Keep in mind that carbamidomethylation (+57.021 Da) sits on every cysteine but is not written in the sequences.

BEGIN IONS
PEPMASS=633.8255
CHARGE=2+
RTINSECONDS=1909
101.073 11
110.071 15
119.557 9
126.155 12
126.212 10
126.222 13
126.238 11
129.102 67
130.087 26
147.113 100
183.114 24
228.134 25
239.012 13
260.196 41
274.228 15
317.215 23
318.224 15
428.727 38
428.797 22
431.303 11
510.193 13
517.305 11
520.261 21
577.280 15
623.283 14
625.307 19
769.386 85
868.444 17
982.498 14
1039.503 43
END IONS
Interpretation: LNGNVHDEQLK, probability 99%
Chemical formula: C53H87N17O19 | Monoisotopic mass: 1265.6364 Da | Precursor error: +0.0 ppm | Species: Drosophila melanogaster | Neutral mass: 1265.636 Da | Order not fixed by the main ion series: H6-D7, E8-Q9
Peak identities: {"imm(H)": 110.071, "y1-H2O": 129.102, "y1-NH3": 130.087, "y1": 147.113, "b2": 228.134, "y2": 260.196, "internal HDEQ": 510.193, "y4": 517.305, "y9++": 520.261, "y10++": 577.280, "precursor-NH3++": 625.307, "y6": 769.386, "y7": 868.444, "y8": 982.498, "y9": 1039.503}

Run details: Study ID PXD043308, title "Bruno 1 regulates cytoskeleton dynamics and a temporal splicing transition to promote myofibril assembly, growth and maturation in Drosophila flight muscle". Sample source (organism): Drosophila melanogaster. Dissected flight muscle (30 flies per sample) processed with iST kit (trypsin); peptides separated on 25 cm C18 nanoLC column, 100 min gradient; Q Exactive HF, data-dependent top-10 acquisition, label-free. Protein cleavage by trypsin. Instrument and fragmentation method: Q Exactive HF, HCD.